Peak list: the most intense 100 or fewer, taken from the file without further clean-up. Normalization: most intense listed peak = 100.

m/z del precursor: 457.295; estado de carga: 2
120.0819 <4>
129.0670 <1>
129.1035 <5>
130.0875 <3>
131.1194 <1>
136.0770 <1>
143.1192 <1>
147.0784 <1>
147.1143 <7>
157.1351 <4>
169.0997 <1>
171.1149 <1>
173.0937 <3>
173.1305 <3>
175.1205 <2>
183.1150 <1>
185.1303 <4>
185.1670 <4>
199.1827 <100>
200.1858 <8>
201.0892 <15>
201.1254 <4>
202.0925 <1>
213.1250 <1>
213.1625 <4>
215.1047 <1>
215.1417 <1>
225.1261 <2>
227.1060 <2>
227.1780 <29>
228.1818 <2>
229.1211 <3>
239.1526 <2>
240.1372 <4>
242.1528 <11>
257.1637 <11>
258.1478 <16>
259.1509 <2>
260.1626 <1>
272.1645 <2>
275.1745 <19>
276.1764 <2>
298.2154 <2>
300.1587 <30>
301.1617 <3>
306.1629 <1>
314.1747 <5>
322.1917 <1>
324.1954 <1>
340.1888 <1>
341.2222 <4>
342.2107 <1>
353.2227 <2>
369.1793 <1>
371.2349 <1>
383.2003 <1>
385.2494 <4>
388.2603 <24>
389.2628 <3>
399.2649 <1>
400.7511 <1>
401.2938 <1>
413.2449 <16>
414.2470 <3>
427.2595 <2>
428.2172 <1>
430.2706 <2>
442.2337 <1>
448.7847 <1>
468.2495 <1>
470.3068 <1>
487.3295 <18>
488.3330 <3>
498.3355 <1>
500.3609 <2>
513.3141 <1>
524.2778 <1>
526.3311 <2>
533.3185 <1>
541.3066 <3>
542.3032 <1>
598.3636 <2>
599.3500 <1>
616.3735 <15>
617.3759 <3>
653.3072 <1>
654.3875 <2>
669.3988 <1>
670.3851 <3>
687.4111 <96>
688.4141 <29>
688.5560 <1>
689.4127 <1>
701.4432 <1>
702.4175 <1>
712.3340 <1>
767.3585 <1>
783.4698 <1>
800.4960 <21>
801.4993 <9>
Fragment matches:
199.1827,a2
687.4111,y6
227.1780,b2
688.4141,y6 iso1
800.4960,y7
487.3295,y4
201.0892,int(AE)
616.3735,y5
801.4993,y7 iso1
200.1858,a2 iso1
147.1143,y1
129.1035,y1-H2O
314.1747,int(LAE)
185.1303,int(LA)
341.2222,int(LNL)
157.1351,int(LA-CO)
670.3851,y6-NH3
617.3759,y5 iso1
173.0937,int(AE-CO)
488.3330,y4 iso1
130.0875,y1-NH3
228.1818,b2 iso1
598.3636,y5-H2O
298.2154,b3
427.2595,b4
654.3875,b6
669.3988,y6-H2O
400.7511,y7++
428.2172,int(AELN)
689.4127,y6 iso2
783.4698,y7-NH3
399.2649,a4
202.0925,int(AE) iso1
599.3500,y5-NH3
448.7847,precursor-NH3++
470.3068,y4-NH3
Putative peptide: ILAELNLK
How sure: 99%
Close rivals: nothing close
Chemical formula: C42H76N10O12
Share of listed intensity explained: 65%
Backbone bonds with an ion: 6 of 7
Measured neutral mass: 912.575 Da
Order not shown by the fragments: L5-N6

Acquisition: The proteins were cleaved with trypsin. The spectra come from Orbitrap Fusion, and fragmentation was by HCD.